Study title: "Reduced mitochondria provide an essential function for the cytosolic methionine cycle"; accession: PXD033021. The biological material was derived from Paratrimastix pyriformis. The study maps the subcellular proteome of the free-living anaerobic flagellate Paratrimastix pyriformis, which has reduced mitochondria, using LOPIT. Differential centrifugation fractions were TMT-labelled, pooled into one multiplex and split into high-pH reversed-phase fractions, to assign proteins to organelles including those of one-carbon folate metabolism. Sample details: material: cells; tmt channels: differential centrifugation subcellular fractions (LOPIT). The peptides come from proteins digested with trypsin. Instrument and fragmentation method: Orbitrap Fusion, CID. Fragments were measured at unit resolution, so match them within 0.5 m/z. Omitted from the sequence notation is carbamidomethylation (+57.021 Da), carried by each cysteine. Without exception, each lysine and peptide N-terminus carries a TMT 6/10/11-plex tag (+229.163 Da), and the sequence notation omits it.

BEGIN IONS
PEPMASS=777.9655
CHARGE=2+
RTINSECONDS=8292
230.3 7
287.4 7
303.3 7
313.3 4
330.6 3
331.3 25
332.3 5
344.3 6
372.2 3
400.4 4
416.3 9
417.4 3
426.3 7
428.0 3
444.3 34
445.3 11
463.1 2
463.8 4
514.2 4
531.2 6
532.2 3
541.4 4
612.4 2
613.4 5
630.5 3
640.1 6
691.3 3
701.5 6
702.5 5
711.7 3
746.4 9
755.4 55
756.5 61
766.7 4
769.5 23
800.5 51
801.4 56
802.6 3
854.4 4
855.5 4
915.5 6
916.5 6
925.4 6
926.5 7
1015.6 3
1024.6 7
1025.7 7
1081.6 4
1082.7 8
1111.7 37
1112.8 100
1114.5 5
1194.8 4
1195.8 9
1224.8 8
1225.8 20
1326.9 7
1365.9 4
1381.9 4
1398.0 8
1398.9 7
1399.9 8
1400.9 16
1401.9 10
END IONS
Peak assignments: y4 = 531.2 | y5 = 630.5 | y6 = 701.5 | y7 = 800.5 | y8 = 915.5 | y10 = 1111.7 | y11 = 1224.8 | b1 = 331.3 | b2 = 444.3 | b3 = 541.4 | b5 = 755.4 | b6 = 854.4 | b7 = 925.4 | b8 = 1024.6 | b9 = 1081.6 | b10 = 1194.8 | y2-NH3 = 344.3 | b2-H2O = 426.3 | a1 = 303.3 | a2 = 416.3 | b2+i = 445.3 | y4+i = 532.2
Matches:
1) TLPVDVAVGIWR	0.99
Modifications: only the fixed ones
Elemental formula: C70[13C]4H120N17[15N]O18
Intensity explained: 39%
Backbone bonds with an ion: 10 of 11
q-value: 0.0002
Protein match: Defective in cullin neddylation protein (PAPYR_403, A0ABQ8UZF0)
Location: 199-210
Protein's organism: Paratrimastix pyriformis